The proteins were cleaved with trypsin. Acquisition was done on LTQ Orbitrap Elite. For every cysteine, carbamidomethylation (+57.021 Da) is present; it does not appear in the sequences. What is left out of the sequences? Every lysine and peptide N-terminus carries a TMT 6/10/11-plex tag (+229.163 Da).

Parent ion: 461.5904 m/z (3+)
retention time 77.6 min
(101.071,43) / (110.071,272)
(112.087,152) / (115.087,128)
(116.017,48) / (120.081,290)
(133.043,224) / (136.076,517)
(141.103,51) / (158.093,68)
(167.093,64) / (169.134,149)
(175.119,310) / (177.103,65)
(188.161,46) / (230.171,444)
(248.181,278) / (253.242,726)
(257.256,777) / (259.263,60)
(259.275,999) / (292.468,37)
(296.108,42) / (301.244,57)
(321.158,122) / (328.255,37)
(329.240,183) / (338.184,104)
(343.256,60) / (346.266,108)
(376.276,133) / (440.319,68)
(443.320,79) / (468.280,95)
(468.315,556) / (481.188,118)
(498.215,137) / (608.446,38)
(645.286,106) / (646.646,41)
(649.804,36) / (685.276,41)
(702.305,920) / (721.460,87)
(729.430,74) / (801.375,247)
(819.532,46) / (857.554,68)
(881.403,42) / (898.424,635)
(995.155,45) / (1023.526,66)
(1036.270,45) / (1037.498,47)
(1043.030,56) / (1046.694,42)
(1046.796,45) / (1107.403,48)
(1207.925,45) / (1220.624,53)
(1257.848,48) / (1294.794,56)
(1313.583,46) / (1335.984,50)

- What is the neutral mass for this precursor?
  1381.749 Da. Working: subtract the proton mass 1.00728 from the m/z, then multiply by 3.

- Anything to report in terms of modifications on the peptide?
  Nope.

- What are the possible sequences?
  VRPVGFCYR [0.99]

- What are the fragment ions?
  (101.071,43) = unknown / (110.071,272) = unknown
(112.087,152) = immonium R-NH3 / (115.087,128) = unknown
(116.017,48) = unknown / (120.081,290) = immonium F
(133.043,224) = immonium C(cam) / (136.076,517) = immonium Y
(141.103,51) = unknown / (158.093,68) = y1-NH3
(167.093,64) = unknown / (169.134,149) = unknown
(175.119,310) = y1 / (177.103,65) = unknown
(188.161,46) = unknown / (230.171,444) = intact tag
(248.181,278) = unknown / (253.242,726) = unknown
(257.256,777) = unknown / (259.263,60) = unknown
(259.275,999) = unknown / (292.468,37) = unknown
(296.108,42) = unknown / (301.244,57) = a1
(321.158,122) = y2-NH3 / (328.255,37) = unknown
(329.240,183) = b1 / (338.184,104) = y2
(343.256,60) = unknown / (346.266,108) = unknown
(376.276,133) = unknown / (440.319,68) = unknown
(443.320,79) = unknown / (468.280,95) = unknown
(468.315,556) = b2-NH3 / (481.188,118) = y3-NH3
(498.215,137) = y3 / (608.446,38) = unknown
(645.286,106) = y4 / (646.646,41) = unknown
(649.804,36) = unknown / (685.276,41) = y5-NH3
(702.305,920) = y5 / (721.460,87) = b5-NH3
(729.430,74) = unknown / (801.375,247) = y6
(819.532,46) = unknown / (857.554,68) = unknown
(881.403,42) = y7-NH3 / (898.424,635) = y7
(995.155,45) = unknown / (1023.526,66) = unknown
(1036.270,45) = unknown / (1037.498,47) = y8-NH3
(1043.030,56) = unknown / (1046.694,42) = unknown
(1046.796,45) = unknown / (1107.403,48) = unknown
(1207.925,45) = unknown / (1220.624,53) = unknown
(1257.848,48) = unknown / (1294.794,56) = unknown
(1313.583,46) = unknown / (1335.984,50) = unknown